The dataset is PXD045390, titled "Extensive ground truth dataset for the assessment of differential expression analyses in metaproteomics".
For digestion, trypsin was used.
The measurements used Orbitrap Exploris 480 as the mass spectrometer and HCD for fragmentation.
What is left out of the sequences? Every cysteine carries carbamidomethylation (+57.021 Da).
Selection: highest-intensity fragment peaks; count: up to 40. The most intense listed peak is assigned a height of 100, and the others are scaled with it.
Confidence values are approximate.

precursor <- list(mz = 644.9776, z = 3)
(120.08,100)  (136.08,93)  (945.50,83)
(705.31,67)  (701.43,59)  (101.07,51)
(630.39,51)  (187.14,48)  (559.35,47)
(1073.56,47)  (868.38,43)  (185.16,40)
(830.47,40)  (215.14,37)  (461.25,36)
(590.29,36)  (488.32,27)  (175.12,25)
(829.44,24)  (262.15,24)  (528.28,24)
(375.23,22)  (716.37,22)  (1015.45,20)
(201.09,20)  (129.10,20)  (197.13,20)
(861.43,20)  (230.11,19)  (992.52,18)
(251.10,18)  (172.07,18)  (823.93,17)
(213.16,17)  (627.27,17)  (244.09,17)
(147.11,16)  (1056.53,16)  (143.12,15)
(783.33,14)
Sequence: LVNGQATYAFYDEGTAGR 0.90
PTMs: none
Molecular formula: C85H125N23O29
Theoretical neutral mass: 1931.9014 Da
Mass error: +5.0 ppm
Bond coverage: 6 of 17
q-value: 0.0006
Residues the ladder does not order: L1-V2, N3-A9, E13-G17
Explained peaks: imm Q at 101.07, imm F at 120.08, imm Y at 136.08, y1 at 175.12, a2 at 185.16, b2 at 213.16, GTA internal at 230.11, y6 at 590.29, y7 at 705.31, y8 at 868.38, y9 at 1015.45
Looks chimeric with: LTQDEAAALLSR [z=2] - b2 at 215.14, y2 at 262.15, y3 at 375.23, y4 at 488.32, y5 at 559.35, y6 at 630.39, y7 at 701.43, y8 at 830.47, y9 at 945.50